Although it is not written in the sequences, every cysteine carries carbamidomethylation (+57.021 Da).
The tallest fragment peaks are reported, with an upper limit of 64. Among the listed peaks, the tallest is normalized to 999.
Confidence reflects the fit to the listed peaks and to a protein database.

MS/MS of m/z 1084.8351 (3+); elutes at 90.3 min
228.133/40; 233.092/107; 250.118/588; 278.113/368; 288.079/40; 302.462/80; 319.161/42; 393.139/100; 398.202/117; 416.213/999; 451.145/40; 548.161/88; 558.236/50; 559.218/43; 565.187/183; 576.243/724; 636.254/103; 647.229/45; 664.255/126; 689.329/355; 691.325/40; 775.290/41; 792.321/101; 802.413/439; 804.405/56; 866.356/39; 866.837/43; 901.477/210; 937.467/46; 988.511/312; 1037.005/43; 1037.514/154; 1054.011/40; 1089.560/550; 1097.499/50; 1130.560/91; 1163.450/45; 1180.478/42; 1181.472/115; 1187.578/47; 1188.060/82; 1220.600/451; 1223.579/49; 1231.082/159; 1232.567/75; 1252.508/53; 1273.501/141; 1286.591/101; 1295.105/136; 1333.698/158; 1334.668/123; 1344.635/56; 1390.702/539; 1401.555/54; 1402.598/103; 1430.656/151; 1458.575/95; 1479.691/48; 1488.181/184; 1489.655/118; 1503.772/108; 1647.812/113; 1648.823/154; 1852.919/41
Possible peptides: none found
Observed mass: 3251.483 Da

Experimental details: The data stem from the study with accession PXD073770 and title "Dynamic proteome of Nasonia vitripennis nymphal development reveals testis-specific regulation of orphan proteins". The sample was obtained from Nasonia vitripennis. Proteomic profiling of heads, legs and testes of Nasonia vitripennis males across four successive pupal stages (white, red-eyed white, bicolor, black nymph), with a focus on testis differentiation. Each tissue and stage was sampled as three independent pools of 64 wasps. The proteins were cleaved with trypsin. MS used: Q Exactive HF.